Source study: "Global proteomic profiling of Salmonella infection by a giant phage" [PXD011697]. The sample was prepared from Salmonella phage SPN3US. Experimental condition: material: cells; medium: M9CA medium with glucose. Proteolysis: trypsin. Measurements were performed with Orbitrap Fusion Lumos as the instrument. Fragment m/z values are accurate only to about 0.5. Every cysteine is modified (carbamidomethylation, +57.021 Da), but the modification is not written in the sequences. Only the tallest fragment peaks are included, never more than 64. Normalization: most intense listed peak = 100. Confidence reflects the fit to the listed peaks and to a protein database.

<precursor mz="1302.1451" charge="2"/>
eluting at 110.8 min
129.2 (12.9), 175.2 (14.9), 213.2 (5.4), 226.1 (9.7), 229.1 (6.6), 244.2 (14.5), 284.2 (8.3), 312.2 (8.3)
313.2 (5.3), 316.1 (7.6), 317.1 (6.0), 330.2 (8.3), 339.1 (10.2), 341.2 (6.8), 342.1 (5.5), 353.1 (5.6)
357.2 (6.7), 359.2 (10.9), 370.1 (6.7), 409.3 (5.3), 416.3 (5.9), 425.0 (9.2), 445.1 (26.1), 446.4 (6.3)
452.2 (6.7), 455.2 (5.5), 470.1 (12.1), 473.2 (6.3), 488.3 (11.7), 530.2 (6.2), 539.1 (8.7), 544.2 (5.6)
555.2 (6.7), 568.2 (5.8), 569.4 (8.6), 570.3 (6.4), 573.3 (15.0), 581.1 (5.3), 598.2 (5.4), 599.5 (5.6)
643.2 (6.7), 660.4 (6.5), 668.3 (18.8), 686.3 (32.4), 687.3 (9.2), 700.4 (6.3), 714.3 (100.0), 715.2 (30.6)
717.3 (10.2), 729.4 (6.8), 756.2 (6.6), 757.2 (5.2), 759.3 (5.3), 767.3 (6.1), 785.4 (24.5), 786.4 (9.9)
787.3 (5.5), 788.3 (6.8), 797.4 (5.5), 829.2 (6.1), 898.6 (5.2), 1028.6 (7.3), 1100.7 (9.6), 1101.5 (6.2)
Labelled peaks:
175.2: y1 +R
359.2: y3 +AI
488.3: y4 +E
714.3: y6 +PE
1100.7: y10
330.2: b3 +TDL
445.1: b4 +D
573.3: b5 +K
686.3: b6 +L
785.4: b7 +V
898.6: b8 +I
341.2: y3-H2O
470.1: y4-H2O
312.2: b3-H2O
555.2: b5-H2O
668.3: b6-H2O
767.3: b7-H2O
687.3: b6 isotope
715.2: y6 isotope
786.4: b7 isotope
Best match: TDLDKLVIEMETN(+0.98)GTIDPEEAIR
Certainty: tentative
Measured neutral mass: 2602.276 Da